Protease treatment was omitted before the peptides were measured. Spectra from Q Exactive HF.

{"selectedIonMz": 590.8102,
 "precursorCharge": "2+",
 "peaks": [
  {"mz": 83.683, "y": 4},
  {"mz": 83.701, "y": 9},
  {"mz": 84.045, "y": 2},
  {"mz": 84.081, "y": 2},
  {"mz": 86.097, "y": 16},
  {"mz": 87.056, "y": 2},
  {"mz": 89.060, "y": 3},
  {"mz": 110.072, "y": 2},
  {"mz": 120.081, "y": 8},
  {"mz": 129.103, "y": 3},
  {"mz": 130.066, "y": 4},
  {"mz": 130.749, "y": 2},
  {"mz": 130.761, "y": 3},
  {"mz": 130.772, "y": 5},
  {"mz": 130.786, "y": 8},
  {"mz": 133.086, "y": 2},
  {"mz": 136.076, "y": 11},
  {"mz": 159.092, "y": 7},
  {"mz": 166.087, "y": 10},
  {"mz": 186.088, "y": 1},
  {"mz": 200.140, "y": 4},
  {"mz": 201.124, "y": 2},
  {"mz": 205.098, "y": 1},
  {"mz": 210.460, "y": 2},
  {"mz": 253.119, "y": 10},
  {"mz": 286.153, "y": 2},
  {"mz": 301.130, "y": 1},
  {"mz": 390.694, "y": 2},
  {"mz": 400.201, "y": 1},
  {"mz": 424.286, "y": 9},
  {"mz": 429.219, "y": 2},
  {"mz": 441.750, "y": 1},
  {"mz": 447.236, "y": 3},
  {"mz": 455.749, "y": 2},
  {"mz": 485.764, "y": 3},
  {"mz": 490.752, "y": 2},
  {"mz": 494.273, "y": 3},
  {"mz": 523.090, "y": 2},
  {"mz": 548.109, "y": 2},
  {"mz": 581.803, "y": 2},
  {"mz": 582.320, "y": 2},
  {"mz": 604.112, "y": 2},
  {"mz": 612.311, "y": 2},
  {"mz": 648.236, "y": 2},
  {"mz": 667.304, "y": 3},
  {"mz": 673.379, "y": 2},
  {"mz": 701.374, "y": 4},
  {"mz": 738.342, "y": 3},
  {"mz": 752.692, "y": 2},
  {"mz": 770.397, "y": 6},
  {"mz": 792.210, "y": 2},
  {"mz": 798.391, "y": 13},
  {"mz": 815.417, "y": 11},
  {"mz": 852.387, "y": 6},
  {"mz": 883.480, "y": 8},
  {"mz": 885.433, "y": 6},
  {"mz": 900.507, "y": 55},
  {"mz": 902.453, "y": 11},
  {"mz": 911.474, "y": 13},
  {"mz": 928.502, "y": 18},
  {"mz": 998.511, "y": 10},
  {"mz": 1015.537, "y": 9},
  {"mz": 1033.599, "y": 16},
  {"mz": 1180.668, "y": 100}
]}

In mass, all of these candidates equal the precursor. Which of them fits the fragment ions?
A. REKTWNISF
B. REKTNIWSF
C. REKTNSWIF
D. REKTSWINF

A
Matching b and y ions: 7 for A, 5 for B, 4 for C and 3 for D.

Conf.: 99%
Labelled peaks:
84.045	immonium E-H2O
84.081	immonium K-NH3
86.097	immonium L/I
87.056	immonium N
120.081	immonium F
159.092	immonium W
166.087	y1
253.119	y2
286.153	b2
455.749	b7-H2O^2+
581.803	p-H2O^2+
673.379	a5
701.374	b5
798.391	b6-NH3
815.417	b6
900.507	a7
911.474	b7-NH3
928.502	b7
998.511	b8-NH3
1015.537	b8